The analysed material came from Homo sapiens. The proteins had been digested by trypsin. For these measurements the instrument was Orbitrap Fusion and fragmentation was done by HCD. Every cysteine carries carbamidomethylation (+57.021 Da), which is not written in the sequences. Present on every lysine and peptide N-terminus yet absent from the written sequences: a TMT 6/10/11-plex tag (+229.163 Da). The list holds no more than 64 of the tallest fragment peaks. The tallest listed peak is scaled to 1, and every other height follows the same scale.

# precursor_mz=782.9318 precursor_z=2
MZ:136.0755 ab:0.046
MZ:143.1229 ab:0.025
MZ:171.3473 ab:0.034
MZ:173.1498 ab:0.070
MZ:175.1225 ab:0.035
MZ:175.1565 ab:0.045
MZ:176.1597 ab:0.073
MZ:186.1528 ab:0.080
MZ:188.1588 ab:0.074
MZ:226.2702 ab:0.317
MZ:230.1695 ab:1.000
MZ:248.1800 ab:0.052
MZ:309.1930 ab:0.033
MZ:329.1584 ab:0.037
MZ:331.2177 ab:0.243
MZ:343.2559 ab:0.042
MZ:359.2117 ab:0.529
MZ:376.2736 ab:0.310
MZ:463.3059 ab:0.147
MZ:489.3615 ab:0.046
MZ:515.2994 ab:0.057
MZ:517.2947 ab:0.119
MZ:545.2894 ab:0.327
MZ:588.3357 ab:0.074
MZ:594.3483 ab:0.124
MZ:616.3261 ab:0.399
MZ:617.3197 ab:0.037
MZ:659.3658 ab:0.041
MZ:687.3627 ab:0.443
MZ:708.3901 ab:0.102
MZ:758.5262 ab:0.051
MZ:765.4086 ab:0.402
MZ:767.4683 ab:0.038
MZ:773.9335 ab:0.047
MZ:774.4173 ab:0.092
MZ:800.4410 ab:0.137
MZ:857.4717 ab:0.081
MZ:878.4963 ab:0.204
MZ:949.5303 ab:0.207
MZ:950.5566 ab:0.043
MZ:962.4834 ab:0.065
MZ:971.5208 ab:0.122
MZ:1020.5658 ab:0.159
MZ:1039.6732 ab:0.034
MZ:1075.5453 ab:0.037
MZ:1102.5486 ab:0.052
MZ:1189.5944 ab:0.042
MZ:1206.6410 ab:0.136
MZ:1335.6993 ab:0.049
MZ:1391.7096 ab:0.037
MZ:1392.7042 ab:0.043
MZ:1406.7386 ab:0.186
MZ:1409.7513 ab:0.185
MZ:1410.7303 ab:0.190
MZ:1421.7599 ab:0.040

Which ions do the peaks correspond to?
| m/z | ion |
|---|---|
| 230.1695 | cleaved tag |
| 329.1584 | WAA internal |
| 331.2177 | a1 |
| 359.2117 | b1 |
| 376.2736 | y1 |
| 463.3059 | y2 |
| 517.2947 | a2 |
| 545.2894 | b2 |
| 588.3357 | a3 |
| 594.3483 | y3 |
| 616.3261 | b3 |
| 659.3658 | a4 |
| 687.3627 | b4 |
| 708.3901 | y4 |
| 765.4086 | y5 |
| 774.4173 | parent-17(2+) |
| 800.4410 | b5 |
| 857.4717 | b6 |
| 878.4963 | y6 |
| 949.5303 | y7 |
| 1020.5658 | y8 |
| 1102.5486 | b8 |
| 1206.6410 | y9 |

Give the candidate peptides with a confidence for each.
EWAALGNMSK - 99%

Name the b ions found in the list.
b1, b2, b3, b4, b5, b6 and b8.

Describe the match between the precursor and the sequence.
The theoretical value, m/z 782.9315, yields a relative error of +0.4 ppm.

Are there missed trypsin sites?
Count: 0.